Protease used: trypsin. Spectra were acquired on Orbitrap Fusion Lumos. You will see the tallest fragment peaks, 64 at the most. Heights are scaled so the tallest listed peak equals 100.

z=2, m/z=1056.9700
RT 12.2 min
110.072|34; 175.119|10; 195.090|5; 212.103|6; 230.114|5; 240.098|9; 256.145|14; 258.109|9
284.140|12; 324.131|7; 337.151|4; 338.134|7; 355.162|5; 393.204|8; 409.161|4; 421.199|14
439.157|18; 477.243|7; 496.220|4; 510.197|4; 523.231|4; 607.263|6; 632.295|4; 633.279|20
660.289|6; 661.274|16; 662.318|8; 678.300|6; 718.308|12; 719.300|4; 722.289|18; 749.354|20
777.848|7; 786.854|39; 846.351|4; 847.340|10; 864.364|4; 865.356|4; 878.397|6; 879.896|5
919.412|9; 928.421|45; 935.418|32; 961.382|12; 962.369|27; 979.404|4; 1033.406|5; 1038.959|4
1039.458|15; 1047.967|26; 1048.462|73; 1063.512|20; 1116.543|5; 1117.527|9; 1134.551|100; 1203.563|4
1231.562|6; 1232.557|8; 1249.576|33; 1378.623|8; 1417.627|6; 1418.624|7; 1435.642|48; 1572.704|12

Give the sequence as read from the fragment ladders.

At charge 2+, a precursor m/z of 1056.9700 gives a neutral mass of 2111.925 Da.

y series | from C-terminus | start H2O + H+ (19.018):
y1 175.119: +156.101 = R
y? 477.243: +302.124 = a stretch of undetermined residues
y? 662.318: +185.075 = a gap, perhaps A + N, or G + Q
y? 749.354: +87.036 = S
y? 878.397: +129.043 = E
y? 935.418: +57.021 = G
y? 1063.512: +128.094 = K
y? 1134.551: +71.039 = A
y? 1249.576: +115.025 = tentatively D
y? 1378.623: +129.047 = E
y? 1435.642: +57.019 = G
y? 1572.704: +137.062 = H
Interval from the last y ion to the full peptide (MH+): 540.23 = a stretch of undetermined residues

b ladder (N-terminus first), start = proton (1.007):
b2 258.109: +257.102 = a gap, perhaps A + W, or C(+57.02) + P, or E + Q
b3 355.162: +97.053 = P
b5 678.300: +323.138 = a gap, perhaps H + W
b? 864.364: +186.064 = a gap, perhaps W, or A + D, or E + G

Given the precursor mass, the b ion at 355.162 and the y ion at 1572.704 break bonds that are 186.07 apart: W

The steps fix [257.102 Da]PWHGE[115.025 Da]AKGES[185.075 Da][302.124 Da]R, where a mass stands for residues that they leave open.

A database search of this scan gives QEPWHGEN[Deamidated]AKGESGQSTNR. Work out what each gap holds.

257.102: QE, 257.101 by calculation
115.025: N[Deamidated], 115.027 by calculation
185.075: GQ, 185.080 by calculation
302.124: STN, 302.123 by calculation
The peptide's calculated mass is 2111.926 Da.

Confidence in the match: confident, 99%
Assigned peaks:
Imm-H	110.072
y1	175.119
a2	230.114
b2-H2O	240.098
PW-CO internal	256.145
b2	258.109
PW internal	284.140
HGE internal	324.131
b3-H2O	337.151
b3-NH3	338.134
b3	355.162
PWH internal	421.199
HGEN[Deamidated] internal	439.157
y4	477.243
b4-H2O	523.231
PWHGE internal	607.263
b5-H2O	660.289
b5-NH3	661.274
y6	662.318
b5	678.300
PWHGEN[Deamidated] internal	722.289
y7	749.354
y15-H2O²⁺	777.848
y15²⁺	786.854
b7-H2O	846.351
b7-NH3	847.340
b7	864.364
y8	878.397
y16²⁺	879.896
y17-H2O²⁺	919.412
y17²⁺	928.421
y9	935.418
b8-H2O	961.382
b8-NH3	962.369
b9-NH3	1033.406
p-H2O²⁺	1047.967
p-NH3²⁺	1048.462
y10	1063.512
y11-H2O	1116.543
y11-NH3	1117.527
y11	1134.551
y12-H2O	1231.562
y12-NH3	1232.557
y12	1249.576
y13	1378.623
y14-H2O	1417.627
y14-NH3	1418.624
y14	1435.642
y15	1572.704